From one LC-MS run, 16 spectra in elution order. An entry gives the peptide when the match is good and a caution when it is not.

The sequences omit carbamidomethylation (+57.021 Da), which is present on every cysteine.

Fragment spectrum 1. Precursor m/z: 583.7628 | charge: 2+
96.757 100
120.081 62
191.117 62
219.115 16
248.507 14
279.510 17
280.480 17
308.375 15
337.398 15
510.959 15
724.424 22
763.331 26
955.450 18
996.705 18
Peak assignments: a2 (191.117) | immonium F (120.081) | y7 (763.331) | b2 (219.115)
Best candidate: AFNADGSQNSR (60%)

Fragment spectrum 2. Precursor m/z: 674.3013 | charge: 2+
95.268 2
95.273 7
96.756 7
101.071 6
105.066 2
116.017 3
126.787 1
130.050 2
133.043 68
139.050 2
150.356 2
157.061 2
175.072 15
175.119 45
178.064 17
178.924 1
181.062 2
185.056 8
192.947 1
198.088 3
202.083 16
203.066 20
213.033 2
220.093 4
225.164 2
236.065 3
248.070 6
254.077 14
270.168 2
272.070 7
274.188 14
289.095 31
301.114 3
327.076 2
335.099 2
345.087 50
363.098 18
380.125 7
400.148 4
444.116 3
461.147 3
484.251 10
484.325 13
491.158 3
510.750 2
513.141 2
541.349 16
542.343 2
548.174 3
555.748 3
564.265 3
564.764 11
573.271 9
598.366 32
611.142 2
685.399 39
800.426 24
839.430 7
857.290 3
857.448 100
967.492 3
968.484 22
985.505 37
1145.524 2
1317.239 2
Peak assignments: y9 (857.448) | immonium C(cam) (133.043) | b3-H2O (345.087) | y1 (175.119) | y7 (685.399) | y10 (985.505) | y6 (598.366) | CQ internal (289.095) | y8 (800.426) | y10-NH3 (968.484) | b2 (203.066) | b3 (363.098) | y5 (541.349) | SGG internal (202.083) | a2 (175.072) | y2 (274.188) | y4 (484.325) | y11-NH3 2+ (564.764) | y10-H2O 2+ (484.251) | y11 2+ (573.271) | b2-H2O (185.056) | y9-H2O (839.430) | SC internal (248.070) | immonium Q (101.071) | b4 (491.158) | QGD internal (301.114) | CQGD internal (461.147) | y11-H2O 2+ (564.265) | b5 (548.174) | y10-H2O (967.492) | a3 (335.099) | y11 (1145.524)
Best candidate: DSCQGDSGGPLVR (99%)

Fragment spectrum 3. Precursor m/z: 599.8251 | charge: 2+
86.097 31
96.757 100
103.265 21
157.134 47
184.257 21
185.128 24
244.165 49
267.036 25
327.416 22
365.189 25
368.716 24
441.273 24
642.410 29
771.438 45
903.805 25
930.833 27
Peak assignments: y2 (244.165) | a2 (157.134) | y8 (771.438) | immonium L/I (86.097) | b2 (185.128)
Best candidate: ALNEGGVQSVPK (90%)

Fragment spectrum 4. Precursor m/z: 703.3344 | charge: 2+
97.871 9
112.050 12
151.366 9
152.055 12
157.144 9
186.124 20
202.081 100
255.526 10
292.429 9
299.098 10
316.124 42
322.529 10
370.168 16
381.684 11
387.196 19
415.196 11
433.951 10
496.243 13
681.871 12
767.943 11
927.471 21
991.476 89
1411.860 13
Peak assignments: b2 (202.081) | y9 (991.476) | b3 (316.124) | y9-CH4SO (927.471) | a4 (387.196) | y9 2+ (496.243) | b4 (415.196) | b3-NH3 (299.098)
Best candidate: SNNVPSM(+15.99)DVDALK (90%)

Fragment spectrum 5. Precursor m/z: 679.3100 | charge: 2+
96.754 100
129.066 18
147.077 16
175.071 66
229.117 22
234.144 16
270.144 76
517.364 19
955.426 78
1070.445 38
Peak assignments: y9 (955.426) | b3-H2O (270.144) | b2 (175.071) | y10 (1070.445) | LD internal (229.117) | GA internal (129.066) | a2 (147.077) | y2 (234.144)
Best candidate: SSLDGAEESTFSK (90%)

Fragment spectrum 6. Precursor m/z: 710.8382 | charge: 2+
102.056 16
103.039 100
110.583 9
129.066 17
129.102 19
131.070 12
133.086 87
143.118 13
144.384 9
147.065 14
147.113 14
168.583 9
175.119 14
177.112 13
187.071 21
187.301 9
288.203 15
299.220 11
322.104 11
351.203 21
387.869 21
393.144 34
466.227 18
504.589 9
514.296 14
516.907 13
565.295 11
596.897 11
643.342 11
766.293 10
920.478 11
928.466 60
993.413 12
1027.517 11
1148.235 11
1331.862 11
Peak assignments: y3 (351.203) | y1-H2O (129.102) | y4 (466.227) | b2 (129.066) | immonium E (102.056) | y1 (147.113) | y5 (565.295) | y8 (920.478)
Best candidate: AGEGGENQLVDGFK (90%)

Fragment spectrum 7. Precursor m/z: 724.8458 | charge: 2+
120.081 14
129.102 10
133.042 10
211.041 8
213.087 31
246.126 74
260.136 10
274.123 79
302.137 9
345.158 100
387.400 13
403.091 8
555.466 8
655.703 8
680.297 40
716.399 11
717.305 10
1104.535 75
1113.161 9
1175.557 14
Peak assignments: b3 (345.158) | b2 (274.123) | y11 (1104.535) | a2 (246.126) | y7 (680.297) | PD internal (213.087) | y12 (1175.557) | a1 (133.042) | y1-H2O (129.102)
Best candidate: CLAPDLVGMGNSSK (60%)

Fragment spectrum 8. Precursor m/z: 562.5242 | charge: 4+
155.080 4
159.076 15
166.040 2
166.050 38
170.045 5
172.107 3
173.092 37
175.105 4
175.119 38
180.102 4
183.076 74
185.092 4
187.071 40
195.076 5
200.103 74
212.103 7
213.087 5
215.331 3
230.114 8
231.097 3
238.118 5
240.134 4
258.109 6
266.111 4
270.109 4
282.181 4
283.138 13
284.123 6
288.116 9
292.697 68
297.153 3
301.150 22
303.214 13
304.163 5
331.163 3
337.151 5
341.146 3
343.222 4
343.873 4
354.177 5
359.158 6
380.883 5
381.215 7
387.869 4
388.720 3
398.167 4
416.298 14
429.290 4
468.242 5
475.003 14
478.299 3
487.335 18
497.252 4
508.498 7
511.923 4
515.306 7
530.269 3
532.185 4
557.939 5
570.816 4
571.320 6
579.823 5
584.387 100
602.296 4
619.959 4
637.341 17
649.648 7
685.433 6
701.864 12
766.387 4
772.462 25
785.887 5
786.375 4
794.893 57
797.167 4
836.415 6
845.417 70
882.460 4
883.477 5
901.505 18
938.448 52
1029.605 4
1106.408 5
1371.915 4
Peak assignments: y5 (584.387) | b2-NH3 (183.076) | b2 (200.103) | y15 2+ (845.417) | y5 2+ (292.697) | y14 2+ (794.893) | y17 2+ (938.448) | GE internal (187.071) | y1 (175.119) | TA internal (173.092) | y7 (772.462) | b3 (301.150) | y8 (901.505) | y4 (487.335) | y11 2+ (637.341) | TG internal (159.076) | y3 (416.298) | y2 (303.214) | b3-H2O (283.138) | y12 2+ (701.864) | GET internal (288.116) | QT internal (230.114) | QT-H2O internal (212.103) | y9 2+ (515.306) | y18 3+ (649.648) | y15-H2O 2+ (836.415) | y6 (685.433) | b3-NH3 (284.123) | AGE internal (258.109) | TAGE internal (359.158) | y10 2+ (579.823) | y12 3+ (468.242) | y14-H2O 2+ (785.887) | b4-H2O (354.177) | ET-H2O internal (213.087) | y9 (1029.605) | y13 2+ (766.387) | y14-NH3 2+ (786.375) | y9 3+ (343.873) | PAL internal (282.181) | TA-H2O internal (155.080) | y10-H2O 2+ (570.816) | GET-H2O internal (270.109) | y6 2+ (343.222) | ET internal (231.097) | y14 3+ (530.269) | a2 (172.107)
Best candidate: AQTAGETGEEDEKESTPALKR (99%)

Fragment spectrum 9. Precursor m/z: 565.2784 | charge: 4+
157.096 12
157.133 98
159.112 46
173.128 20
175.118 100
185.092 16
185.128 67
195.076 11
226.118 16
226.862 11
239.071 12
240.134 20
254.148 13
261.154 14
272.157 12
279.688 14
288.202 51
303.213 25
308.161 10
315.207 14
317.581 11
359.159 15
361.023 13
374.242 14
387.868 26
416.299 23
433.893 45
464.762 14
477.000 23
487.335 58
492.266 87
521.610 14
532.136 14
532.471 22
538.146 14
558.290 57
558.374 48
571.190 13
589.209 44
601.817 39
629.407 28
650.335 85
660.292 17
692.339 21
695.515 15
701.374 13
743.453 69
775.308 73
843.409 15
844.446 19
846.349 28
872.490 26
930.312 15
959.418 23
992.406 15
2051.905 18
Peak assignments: y1 (175.118) | a2 (157.133) | y9-H2O 2+ (492.266) | y12 2+ (650.335) | y7 (743.453) | b2 (185.128) | y4 (487.335) | y10 2+ (558.290) | y5 (558.374) | y12 3+ (433.893) | y11 2+ (601.817) | y6 (629.407) | y8 (872.490) | y2 (303.213) | b9 (959.418) | y3 (416.299) | PS internal (185.092) | y5 2+ (279.688) | y6 2+ (315.207) | b3-H2O (254.148) | b3 (272.157) | PS-CO internal (157.096)
Best candidate: LASVKDDDDPSNEENAAAIKR (99%)

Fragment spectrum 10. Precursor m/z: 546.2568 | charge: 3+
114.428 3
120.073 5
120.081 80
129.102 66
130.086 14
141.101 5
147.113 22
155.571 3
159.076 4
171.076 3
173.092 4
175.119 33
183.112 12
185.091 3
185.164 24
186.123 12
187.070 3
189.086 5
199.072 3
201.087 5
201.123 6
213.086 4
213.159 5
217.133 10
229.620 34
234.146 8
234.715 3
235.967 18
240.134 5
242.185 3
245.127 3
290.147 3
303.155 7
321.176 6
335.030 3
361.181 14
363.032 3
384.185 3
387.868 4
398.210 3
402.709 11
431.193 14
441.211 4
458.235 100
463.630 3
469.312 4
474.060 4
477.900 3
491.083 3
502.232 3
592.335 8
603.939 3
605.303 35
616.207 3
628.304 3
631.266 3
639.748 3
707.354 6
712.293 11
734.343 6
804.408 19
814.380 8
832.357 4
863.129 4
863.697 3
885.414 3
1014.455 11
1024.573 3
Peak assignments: y4 (458.235) | immonium F (120.081) | y5 (605.303) | y4 2+ (229.620) | y1 (175.119) | y3 (361.181) | PFAD internal (431.193) | GK internal (186.123) | b10-H2O (1014.455) | PF-CO internal (217.133) | b8-H2O (814.380) | y5 2+ (303.155) | y6 (734.343) | AE internal (201.087) | a2 (189.086) | y4-NH3 (441.211) | AE-CO internal (173.092) | AD-CO internal (159.076) | PFADAE internal (631.266) | AD internal (187.070) | y2 (290.147) | b9-H2O (885.414) | b6-H2O (628.304) | b2-H2O (199.072) | PF internal (245.127) | PFADA internal (502.232) | b4-H2O (384.185)
Best candidate: ESGKPFADAEFPADR (90%)

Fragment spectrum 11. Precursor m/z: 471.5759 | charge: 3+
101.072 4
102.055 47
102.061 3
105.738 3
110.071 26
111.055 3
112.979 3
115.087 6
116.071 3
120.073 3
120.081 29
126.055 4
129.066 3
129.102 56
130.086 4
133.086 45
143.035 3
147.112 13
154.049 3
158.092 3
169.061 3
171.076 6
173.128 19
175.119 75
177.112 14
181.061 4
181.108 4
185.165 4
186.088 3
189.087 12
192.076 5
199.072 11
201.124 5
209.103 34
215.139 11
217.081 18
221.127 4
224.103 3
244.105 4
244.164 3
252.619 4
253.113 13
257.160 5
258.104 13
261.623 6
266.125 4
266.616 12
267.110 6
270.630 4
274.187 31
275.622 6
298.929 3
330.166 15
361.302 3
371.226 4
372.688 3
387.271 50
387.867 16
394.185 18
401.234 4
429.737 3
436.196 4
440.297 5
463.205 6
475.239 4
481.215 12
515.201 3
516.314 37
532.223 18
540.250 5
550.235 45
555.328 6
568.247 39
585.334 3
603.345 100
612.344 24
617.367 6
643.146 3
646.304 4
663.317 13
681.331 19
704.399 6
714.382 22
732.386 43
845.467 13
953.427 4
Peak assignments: y5 (603.345) | y1 (175.119) | y3 (387.271) | immonium E (102.055) | b6-H2O (550.235) | y6 (732.386) | b6 (568.247) | y4 (516.314) | b2 (209.103) | y2 (274.187) | immonium H (110.071) | y6-H2O (714.382) | b7 (681.331) | SL-CO internal (173.128) | b4 (394.185) | ES internal (217.081) | SLE internal (330.166) | y7 (845.467) | b7-H2O (663.317) | ES-CO internal (189.087) | b5 (481.215) | ES-H2O internal (199.072) | b5-H2O (463.205) | b6-H2O 2+ (275.622) | y2-NH3 (257.160) | SL internal (201.124) | a6 (540.250) | b3 (266.125) | a2 (181.108) | immonium Q (101.072) | y5-H2O (585.334) | y1-NH3 (158.092) | GQ internal (186.088)
Best candidate: AHGQSSLESELVR (99%)

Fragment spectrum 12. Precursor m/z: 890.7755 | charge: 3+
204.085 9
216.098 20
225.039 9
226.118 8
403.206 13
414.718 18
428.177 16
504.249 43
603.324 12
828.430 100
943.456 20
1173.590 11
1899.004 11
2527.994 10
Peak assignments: y7 (828.430) | y4 (504.249) | TN internal (216.098) | y8 (943.456) | y7 2+ (414.718) | b4-H2O (428.177) | y3 (403.206) | y5 (603.324) | PQ internal (226.118)
Best candidate: ETNTIILHASGLTM(+15.99)TQDPQVTNNR (60%)

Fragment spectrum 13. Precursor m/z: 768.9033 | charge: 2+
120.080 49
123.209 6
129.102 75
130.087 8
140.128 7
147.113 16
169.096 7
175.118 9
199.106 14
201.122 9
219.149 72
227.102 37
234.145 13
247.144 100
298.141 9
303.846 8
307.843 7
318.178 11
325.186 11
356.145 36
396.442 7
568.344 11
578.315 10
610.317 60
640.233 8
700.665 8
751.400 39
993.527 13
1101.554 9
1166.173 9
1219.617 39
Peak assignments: b2 (247.144) | y1-H2O (129.102) | a2 (219.149) | y11 2+ (610.317) | immonium F (120.080) | y11 (1219.617) | y7 (751.400) | PE internal (227.102) | PEE internal (356.145) | y1 (147.113) | PE-CO internal (199.106) | y9 (993.527) | y2 (234.145) | b3 (318.178) | y11-CH4SO 2+ (578.315) | IS internal (201.122) | APE internal (298.141) | y1-NH3 (130.087) | AP internal (169.096)
Best candidate: VFAPEEISAM(+15.99)VLSK (90%)

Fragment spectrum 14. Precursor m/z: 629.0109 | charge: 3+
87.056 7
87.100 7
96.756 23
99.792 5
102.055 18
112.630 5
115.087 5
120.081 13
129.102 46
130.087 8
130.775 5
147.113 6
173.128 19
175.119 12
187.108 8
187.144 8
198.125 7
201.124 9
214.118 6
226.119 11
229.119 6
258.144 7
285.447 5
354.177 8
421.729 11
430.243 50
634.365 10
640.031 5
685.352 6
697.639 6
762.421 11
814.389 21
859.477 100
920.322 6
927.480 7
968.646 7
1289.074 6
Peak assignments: y7 (859.477) | y7 2+ (430.243) | b7 (814.389) | immonium E (102.055) | immonium F (120.081) | y1 (175.119) | PQ internal (226.119) | y7-NH3 2+ (421.729) | y6 (762.421) | y5 (634.365) | VE-CO internal (201.124) | PQQ internal (354.177) | a2 (187.108) | immonium N (87.056) | b8 (927.480) | EK internal (258.144) | PQ-CO internal (198.125) | b6 (685.352) | VE internal (229.119) | NV internal (214.118)
Best candidate: DVEKNVEIVPQQAFLR (90%)

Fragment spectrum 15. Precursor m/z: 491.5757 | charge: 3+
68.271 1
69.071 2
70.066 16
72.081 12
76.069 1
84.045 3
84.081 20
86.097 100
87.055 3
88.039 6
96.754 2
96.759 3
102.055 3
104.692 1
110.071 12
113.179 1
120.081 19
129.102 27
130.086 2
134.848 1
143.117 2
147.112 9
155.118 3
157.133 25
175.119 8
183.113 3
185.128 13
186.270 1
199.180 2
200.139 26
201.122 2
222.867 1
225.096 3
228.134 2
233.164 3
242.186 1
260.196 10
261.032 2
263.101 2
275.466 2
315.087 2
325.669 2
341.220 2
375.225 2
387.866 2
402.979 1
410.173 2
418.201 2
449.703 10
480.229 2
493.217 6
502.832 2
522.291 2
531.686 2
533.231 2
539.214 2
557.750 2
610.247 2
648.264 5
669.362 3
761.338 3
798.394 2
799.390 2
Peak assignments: immonium L/I (86.097) | a2 (200.139) | immonium F (120.081) | immonium H (110.071) | y7 2+ (449.703) | y1 (175.119) | immonium D (88.039) | y8 2+ (493.217) | y5 (648.264) | immonium E (102.055) | immonium E-H2O (84.045) | y6 (761.338) | a1 (87.055) | SH internal (225.096) | b2 (228.134) | y9-H2O 2+ (557.750) | y4 (533.231) | y3 (418.201) | b3 (341.220)
Best candidate: NILFSHLDDNER (99%)

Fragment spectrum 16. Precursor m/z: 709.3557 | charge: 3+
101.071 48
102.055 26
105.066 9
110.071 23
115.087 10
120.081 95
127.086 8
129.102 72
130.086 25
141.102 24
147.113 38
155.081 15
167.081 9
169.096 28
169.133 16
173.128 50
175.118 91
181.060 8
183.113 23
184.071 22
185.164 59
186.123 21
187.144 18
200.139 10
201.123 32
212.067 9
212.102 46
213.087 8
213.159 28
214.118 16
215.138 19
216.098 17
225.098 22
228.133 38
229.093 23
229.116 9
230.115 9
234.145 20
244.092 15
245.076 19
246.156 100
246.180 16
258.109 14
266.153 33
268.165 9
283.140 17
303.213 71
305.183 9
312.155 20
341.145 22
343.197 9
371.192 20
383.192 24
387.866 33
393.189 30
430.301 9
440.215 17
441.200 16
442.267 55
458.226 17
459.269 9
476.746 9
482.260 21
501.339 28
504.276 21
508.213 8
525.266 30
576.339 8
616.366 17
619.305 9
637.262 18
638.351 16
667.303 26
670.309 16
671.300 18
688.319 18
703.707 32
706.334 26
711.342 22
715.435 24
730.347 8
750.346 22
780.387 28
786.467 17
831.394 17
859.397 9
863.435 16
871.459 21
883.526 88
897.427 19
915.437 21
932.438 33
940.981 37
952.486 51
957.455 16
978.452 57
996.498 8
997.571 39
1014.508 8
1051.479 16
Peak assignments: y1 (175.118) | a2 (185.164) | y8 (978.452) | b8 (952.486) | b9 2+ (525.266) | y3 (393.189) | b2 (213.159) | immonium E (102.055) | y6 (750.346) | y5 (637.262) | y7 (863.435) | y16 2+ (957.455) | b8 2+ (476.746) | y4 (508.213)
Best candidate: VLNERPENPVDILEDMSR (99%)

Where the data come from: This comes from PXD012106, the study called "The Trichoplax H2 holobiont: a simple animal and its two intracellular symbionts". Organism of origin: Trichoplax sp. H2. Sample details: material: whole animals. Digested with trypsin. The peptide ions were fragmented by HCD; the mass spectrometer was Q Exactive.